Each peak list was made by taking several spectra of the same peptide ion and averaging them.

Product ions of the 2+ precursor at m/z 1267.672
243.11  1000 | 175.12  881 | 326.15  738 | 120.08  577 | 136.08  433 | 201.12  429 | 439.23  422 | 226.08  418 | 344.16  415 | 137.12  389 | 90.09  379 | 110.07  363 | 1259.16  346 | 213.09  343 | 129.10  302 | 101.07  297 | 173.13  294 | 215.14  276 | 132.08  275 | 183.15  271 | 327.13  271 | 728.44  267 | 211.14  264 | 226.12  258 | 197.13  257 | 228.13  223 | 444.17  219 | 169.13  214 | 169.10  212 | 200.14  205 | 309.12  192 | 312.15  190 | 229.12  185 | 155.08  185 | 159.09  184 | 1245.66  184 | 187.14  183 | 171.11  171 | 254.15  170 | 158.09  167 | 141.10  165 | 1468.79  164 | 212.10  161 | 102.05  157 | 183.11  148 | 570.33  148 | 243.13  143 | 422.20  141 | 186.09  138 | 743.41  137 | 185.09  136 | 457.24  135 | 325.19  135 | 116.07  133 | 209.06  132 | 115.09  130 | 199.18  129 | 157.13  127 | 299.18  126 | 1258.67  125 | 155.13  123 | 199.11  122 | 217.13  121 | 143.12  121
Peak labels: 175.12: y1, 728.44: y7, 743.41: y13(2+), 243.11: b2, 344.16: b3, 457.24: b4, 570.33: b5, 158.09: y1-17, 1468.79: y13-17, 226.08: b2-17, 326.15: b3-18, 327.13: b3-17, 439.23: b4-18, 1258.67: prec-18(2+), 1259.16: prec-17(2+), 101.07: immonium Q, 102.05: immonium E, 120.08: immonium F
Sequence: NQTLLSSFGTPFERVENALAALR - strong, 90%
Elemental formula: C112H180N32O35
Calculated monoisotopic mass: 2533.3289 Da
Protein's organism: Escherichia coli
Order not fixed by the main ion series: N1-Q2, S6-T10, P11-E16, N17-L22

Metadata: This sample is of Escherichia coli origin. The method of fragmentation was HCD.